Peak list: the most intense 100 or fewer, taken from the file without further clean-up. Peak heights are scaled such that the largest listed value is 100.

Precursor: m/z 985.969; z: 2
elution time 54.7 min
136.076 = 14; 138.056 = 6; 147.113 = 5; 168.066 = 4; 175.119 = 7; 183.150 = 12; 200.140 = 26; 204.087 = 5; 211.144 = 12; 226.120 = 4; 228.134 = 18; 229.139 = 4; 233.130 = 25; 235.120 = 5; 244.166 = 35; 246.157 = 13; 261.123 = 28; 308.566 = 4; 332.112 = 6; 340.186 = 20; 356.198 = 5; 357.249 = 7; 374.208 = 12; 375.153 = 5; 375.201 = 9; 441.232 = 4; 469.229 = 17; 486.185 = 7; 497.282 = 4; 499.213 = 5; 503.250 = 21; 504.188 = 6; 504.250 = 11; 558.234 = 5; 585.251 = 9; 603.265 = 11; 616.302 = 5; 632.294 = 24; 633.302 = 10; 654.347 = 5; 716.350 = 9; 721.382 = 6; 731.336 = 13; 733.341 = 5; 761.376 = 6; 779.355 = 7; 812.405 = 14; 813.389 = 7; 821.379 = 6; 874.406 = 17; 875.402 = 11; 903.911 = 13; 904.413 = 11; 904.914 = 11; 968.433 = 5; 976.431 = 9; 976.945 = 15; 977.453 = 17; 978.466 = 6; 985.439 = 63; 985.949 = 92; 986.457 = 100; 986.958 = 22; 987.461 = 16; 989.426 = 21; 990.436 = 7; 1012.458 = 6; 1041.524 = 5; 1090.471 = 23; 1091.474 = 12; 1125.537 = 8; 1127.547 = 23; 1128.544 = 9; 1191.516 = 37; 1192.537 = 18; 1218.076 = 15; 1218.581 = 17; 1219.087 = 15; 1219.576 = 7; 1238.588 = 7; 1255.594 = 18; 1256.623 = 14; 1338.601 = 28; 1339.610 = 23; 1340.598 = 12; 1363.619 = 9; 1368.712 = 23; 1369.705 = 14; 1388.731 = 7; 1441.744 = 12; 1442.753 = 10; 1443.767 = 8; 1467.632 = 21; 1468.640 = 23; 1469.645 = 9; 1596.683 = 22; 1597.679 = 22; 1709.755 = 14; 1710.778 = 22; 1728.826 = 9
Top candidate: ATSDEVLQSDLSAHC[+57.0215]IPK
How sure: 90%
Other possibilities: none in contention
Modifications: carbamidomethylation on C15 | Chemical formula: C82H135N23O31S | Matched intensity: 22% | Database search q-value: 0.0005 | Protein match: Protein phosphatase 1E (Ppm1e, Q80TL0) | Position in protein: 165-182 | Taxon: Mus musculus | Observed mass: 1969.923 Da | Residues whose order the peaks leave open: A1-D4, S9-L11, S12-A13, H14-C15
Fragment ions: y1 = 147.113; y2 = 244.166; y3 = 357.249; y5 = 654.347; y7 = 812.405; y10 = 1127.547; y11 = 1255.594; y12 = 1368.712; b4 = 375.153; b5 = 504.188; b6 = 603.265; b7 = 716.350; y11-NH3 = 1238.588; b5-H2O = 486.185; b6-H2O = 585.251; b15-H2O = 1596.683; b16-H2O = 1709.755; b16-NH3 = 1710.778; b17-H2O^2 = 903.911; SDE internal = 332.112; b17-H2O^2 M+1 = 904.413; b17-H2O^2 M+2 = 904.914; y10 M+1 = 1128.544; y12 M+1 = 1369.705; b15-H2O M+1 = 1597.679
Probably co-isolated: YPLEEFTTDNQQEEAR, charge 2, m/z 985.45; its peaks: y1 = 175.119; y2 = 246.157; b2 = 261.123; b3 = 374.208; y3 = 375.201; b4 = 503.250; b5 = 632.294; y7 = 874.406; y8 = 989.426; y9 = 1090.471; y11 = 1338.601; y12 = 1467.632

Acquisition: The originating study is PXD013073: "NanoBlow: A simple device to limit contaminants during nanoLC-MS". Sample organism: Mus musculus. The sample: material: brain tryptic digest; dose: 100 ng peptide injected. For digestion, trypsin was used. Instrument and fragmentation method: Q Exactive, HCD.